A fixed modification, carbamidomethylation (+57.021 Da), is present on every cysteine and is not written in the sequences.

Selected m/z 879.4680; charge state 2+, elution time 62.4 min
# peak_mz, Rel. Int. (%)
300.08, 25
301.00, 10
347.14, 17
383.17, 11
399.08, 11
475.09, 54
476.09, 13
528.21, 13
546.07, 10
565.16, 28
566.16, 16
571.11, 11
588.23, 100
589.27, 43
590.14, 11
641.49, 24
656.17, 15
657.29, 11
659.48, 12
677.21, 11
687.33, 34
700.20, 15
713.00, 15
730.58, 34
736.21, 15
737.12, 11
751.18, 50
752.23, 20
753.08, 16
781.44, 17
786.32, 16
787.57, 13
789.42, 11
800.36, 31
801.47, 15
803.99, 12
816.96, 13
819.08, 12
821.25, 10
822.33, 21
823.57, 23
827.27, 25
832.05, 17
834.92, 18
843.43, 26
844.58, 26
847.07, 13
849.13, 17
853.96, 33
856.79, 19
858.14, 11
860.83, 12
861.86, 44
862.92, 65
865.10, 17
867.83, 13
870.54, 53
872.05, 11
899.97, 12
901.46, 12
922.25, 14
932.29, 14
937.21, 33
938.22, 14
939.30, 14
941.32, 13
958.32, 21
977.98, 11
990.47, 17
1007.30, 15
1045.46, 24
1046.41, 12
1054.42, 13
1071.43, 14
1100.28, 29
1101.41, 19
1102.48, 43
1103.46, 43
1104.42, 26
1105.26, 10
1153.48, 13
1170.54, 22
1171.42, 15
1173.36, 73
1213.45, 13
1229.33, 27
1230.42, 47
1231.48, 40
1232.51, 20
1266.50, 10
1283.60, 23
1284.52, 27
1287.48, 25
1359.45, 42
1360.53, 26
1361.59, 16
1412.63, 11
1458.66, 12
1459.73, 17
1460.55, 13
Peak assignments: y3+ +AEK at 347.14, y4+ +Q at 475.09, y5+ +I at 588.23, y6+ +V at 687.33, y7+ +L at 800.36, y9+ +NM at 1045.46, y10+ +G at 1102.48, y11+ +Q at 1230.42, y12+ +E at 1359.45, y13+ +V at 1458.66, b2+ +IW at 300.08, b3+ +V at 399.08, b4+ +E at 528.21, b5+ +Q at 656.17, b7+ +GN at 827.27, b8+ +M at 958.32, b9+ +L at 1071.43, b10+ +V at 1170.54, b11+ +I at 1283.60, b8-NH3+ at 941.32, b9-NH3+ at 1054.42, b10-NH3+ at 1153.48, b11-NH3+ at 1266.50, parent-H2O++ at 870.54, y4+ isotope at 476.09, y5+ isotope at 589.27, y7+ isotope at 801.47, y9+ isotope at 1046.41, b10+ isotope at 1171.42, y11+ isotope at 1231.48, y12+ isotope at 1360.53
Proposed peptide: IWVEQGNMLVIQAEK, probability 0.99
Chemical formula: C79H128N20O23S | Precursor mass error: +1.9 ppm | Matched intensity: 38% | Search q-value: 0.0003

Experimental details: Proteins were digested with trypsin. Fragmentation by CID. Fragment tolerance: 0.5 m/z.